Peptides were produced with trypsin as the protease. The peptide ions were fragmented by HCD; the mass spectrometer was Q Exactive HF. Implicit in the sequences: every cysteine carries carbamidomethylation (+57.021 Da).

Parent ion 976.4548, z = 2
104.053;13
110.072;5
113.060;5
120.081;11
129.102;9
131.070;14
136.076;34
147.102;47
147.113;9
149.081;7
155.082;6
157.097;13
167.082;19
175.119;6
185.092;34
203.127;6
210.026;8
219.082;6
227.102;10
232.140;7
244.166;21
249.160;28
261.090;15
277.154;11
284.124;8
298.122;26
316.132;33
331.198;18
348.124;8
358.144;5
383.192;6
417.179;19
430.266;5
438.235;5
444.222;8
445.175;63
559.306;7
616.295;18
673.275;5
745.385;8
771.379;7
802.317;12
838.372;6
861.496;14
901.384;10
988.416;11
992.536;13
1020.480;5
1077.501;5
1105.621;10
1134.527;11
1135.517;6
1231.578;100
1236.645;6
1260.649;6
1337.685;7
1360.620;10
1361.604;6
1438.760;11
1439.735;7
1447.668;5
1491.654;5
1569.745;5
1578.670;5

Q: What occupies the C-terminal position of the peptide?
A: Lysine (K).

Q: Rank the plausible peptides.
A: YLPSMEPGGGSMWEVSPK
Match confidence: very high

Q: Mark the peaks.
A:
104.053  immonium M
129.102  y(1)-H2O
136.076  immonium Y
147.113  y(1)
244.166  y(2)
249.160  a(2)
277.154  b(2)
284.124  internal-EPG
298.122  internal-PSM-H2O
316.132  internal-PSM
331.198  y(3)
348.124  internal-SME
358.144  internal-MEP
430.266  y(4)
445.175  internal-PSME
559.306  y(5)
616.295  y(12)²⁺
745.385  y(6)
838.372  y(16)²⁺
1020.480  y(9)
1077.501  y(10)
1134.527  y(11)
1231.578  y(12)
1360.620  y(13)
1491.654  y(14)

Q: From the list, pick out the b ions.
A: b2.

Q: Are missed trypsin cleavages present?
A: Zero.